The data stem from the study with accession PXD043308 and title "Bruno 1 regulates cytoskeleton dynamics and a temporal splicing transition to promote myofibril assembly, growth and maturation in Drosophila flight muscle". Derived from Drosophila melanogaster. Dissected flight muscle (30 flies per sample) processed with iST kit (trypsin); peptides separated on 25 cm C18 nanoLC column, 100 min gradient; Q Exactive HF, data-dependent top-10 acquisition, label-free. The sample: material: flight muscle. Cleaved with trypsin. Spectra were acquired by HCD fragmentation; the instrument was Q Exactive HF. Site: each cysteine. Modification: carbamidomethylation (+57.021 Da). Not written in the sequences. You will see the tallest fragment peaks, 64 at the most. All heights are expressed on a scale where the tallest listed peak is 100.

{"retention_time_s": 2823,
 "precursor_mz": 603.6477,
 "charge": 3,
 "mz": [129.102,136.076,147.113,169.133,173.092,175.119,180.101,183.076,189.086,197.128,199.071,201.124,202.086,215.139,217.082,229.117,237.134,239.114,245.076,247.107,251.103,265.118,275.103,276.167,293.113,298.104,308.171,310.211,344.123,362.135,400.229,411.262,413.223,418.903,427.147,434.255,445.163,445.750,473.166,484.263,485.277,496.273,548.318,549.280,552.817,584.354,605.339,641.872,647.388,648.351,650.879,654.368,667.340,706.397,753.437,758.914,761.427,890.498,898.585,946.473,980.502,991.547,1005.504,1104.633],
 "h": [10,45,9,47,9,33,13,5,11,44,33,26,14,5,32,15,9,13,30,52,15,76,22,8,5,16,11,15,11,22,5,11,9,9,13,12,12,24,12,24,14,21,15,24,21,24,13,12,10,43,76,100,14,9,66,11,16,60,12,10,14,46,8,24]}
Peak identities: 654.37 = y6 | 650.88 = y12^2 | 265.12 = a2 | 753.44 = y7 | 890.50 = y8 | 169.13 = internal-PV-CO | 991.55 = y9 | 136.08 = imm Y | 197.13 = internal-PV | 175.12 = y1 | 199.07 = internal-SE-H2O | 217.08 = internal-SE | 445.75 = y8^2 | 1104.63 = y10 | 484.26 = y4 | 275.10 = b2-H2O | 362.14 = b3-H2O | 496.27 = y9^2 | 552.82 = y10^2 | 251.10 = internal-YS | 548.32 = internal-PVLTH | 310.21 = internal-PVL | 239.11 = internal-TH | 641.87 = y12-H2O^2 | 758.91 = y14^2 | 189.09 = internal-SE-CO | 411.26 = internal-PVLT | 647.39 = internal-PVLTHV | 413.22 = y3 | 706.40 = y13-H2O^2 | 237.13 = internal-HV | 276.17 = y2 | 215.14 = internal-LT | 293.11 = b2
Best candidate: EYSEPVLTHVGIAHTR 0.99
PTMs: none
Chemical formula: C80H125N23O25
Intensity explained: 67%
Precursor neutral mass: 1807.921 Da